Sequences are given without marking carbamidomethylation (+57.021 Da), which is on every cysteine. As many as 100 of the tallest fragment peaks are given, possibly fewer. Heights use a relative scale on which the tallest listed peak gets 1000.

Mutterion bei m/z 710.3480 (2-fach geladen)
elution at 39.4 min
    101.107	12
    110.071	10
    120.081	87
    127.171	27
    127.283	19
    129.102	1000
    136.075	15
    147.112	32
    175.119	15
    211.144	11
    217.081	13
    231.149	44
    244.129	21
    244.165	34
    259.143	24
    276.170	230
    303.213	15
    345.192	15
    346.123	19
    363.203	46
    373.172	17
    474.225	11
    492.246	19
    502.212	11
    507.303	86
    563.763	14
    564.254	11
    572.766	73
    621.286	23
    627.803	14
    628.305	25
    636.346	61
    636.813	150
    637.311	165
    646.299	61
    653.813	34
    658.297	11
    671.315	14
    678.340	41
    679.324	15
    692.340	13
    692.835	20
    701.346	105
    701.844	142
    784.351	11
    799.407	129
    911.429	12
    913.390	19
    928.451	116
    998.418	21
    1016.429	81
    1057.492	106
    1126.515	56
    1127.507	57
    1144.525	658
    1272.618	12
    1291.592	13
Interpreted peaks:
  147.112 y1 +K
  303.213 y2 +R
  507.303 y4 +GF
  636.346 y5 +E
  799.407 y6 +Y
  928.451 y7 +E
  1057.492 y8 +E
  1144.525 y9 +S
  572.766 y9^2
  1272.618 y10 +K
  636.813 y10^2
  276.170 b2 +FK
  363.203 b3 +S
  492.246 b4 +E
  621.286 b5 +E
  784.351 b6 +Y
  913.390 b7 +E
  129.102 y1-18
  911.429 y7-17
  1126.515 y9-18
  1127.507 y9-17
  563.763 y9-18^2
  564.254 y9-17^2
  627.803 y10-18^2
  628.305 y10-17^2
  259.143 b2-17
  345.192 b3-18
  701.346 p-18^2
  217.081 internal SE
  346.123 internal SEE
  101.107 imm K
  120.081 imm F
  136.075 imm Y
  637.311 y10^2 isotope
  701.844 p-18^2 isotope
Best hit: FKSEEYEGFRK
Certainty: 99%
Modifications: none
Chemical formula: C65H94N16O20
Precursor mass error: -1.1 ppm
Matched intensity: 87%
Bond coverage: 9 of 10
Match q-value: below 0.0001
Protein's organism: Bacteroides intestinalis
Observed mass: 1418.681 Da

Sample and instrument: enzyme=trypsin. Instrument = Orbitrap Exploris 480; fragmentation = HCD.